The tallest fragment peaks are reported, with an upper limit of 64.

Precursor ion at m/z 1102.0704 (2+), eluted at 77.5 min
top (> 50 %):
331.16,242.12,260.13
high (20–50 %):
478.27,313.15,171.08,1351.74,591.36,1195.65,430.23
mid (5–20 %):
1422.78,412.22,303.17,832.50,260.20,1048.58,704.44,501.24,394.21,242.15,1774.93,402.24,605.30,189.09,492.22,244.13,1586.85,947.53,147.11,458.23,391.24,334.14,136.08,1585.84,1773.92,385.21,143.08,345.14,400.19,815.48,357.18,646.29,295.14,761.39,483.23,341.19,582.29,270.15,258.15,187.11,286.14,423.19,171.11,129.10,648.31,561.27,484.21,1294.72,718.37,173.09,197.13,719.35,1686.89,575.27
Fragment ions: 129.10 -> y1-H2O, 136.08 -> immonium Y, 143.08 -> internal AA, 147.11 -> y1, 171.08 -> b2-H2O, 171.11 -> internal AV, 173.09 -> internal TA, 187.11 -> internal VS, 189.09 -> b2, 242.12 -> b3-H2O, 242.15 -> internal QL, 244.13 -> internal TAA, 258.15 -> internal AVS, 260.13 -> b3, 260.20 -> y2, 303.17 -> a4, 313.15 -> b4-H2O, 331.16 -> b4, 345.14 -> internal TDQ, 357.18 -> internal DQL, 391.24 -> y3, 402.24 -> a5, 412.22 -> b5-H2O, 423.19 -> internal STYA, 430.23 -> b5, 458.23 -> internal TDQL, 478.27 -> y4, 492.22 -> internal FTDQ, 591.36 -> y5, 704.44 -> y6, 815.48 -> y7-NH3, 832.50 -> y7, 947.53 -> y8, 1048.58 -> y9, 1195.65 -> y10, 1294.72 -> y11, 1351.74 -> y12, 1422.78 -> y13, 1585.84 -> y14, 1586.85 -> y14 isotope, 1686.89 -> y15, 1773.92 -> y16, 1774.93 -> y16 isotope
Call: STAAVSTYAGVFTDQLLSMLK - 99%
Modified residues: none
Mass error: +0.9 ppm
Intensity explained: 83%
Bond coverage: 19 of 20
From protein: Apolipoprotein C-II (APOC2, A0A6J2F1S5)
Organism: Zalophus californianus
Neutral mass: 2202.126 Da
Order not fixed by the main ion series: S1-T2

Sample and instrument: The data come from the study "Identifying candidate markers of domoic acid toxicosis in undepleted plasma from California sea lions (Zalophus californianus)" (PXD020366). Origin (species): Zalophus californianus. Re-analysis of undepleted plasma from California sea lions with or without chronic domoic acid toxicosis, to find candidate protein markers of the disease. 31 plasma samples (14 with toxicosis, 17 without) were analysed in randomized order by label-free shotgun proteomics, with a pooled sample as technical replicate. Recorded for this sample: material: plasma, undepleted. Enzyme: trypsin. Recorded on Orbitrap Fusion Lumos.